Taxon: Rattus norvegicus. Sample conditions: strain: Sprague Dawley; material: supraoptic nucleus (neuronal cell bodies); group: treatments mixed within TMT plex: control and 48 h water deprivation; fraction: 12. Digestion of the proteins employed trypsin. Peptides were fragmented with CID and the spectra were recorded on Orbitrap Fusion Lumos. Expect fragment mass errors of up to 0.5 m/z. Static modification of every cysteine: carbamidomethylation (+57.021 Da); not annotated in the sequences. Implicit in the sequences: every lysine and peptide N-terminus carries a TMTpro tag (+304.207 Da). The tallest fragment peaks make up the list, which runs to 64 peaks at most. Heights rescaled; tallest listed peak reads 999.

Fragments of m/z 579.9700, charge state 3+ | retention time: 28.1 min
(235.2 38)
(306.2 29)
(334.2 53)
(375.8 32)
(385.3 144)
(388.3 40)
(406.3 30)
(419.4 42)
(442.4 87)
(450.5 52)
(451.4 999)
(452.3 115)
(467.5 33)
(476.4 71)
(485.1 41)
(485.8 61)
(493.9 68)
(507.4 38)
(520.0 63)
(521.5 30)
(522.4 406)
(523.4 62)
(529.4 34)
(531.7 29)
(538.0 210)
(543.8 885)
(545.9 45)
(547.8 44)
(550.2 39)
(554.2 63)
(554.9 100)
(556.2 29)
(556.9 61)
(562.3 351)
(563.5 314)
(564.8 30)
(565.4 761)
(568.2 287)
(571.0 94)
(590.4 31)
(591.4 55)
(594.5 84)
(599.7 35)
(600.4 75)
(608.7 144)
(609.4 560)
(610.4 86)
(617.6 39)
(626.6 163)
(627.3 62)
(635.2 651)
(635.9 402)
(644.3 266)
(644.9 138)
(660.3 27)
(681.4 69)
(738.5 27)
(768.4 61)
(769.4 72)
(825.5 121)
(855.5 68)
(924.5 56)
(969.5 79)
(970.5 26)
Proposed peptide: TTSSSSNCSAK, very high, 99%
Modified residues: only the fixed ones
Bond coverage: 10 of 10
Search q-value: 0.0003
Protein match: EMAP like 2 (Eml2, A0A8L2QPN8)
Position in protein: 186-196
Explained peaks: y1 451.4 | b8++ 565.4 | b10-H2O++ 635.2 | y3 609.4 | y2 522.4 | b10++ 644.3 | b9++ 608.7 | y1 isotope 452.3 | y5++ 442.4 | y3 isotope 610.4 | b3 594.5 | b7 969.5 | y4 769.4 | b4 681.4 | b6 855.5 | y2 isotope 523.4 | b5 768.4 | y3-H2O 591.4 | b2 507.4 | y7++ 529.4 | b1 406.3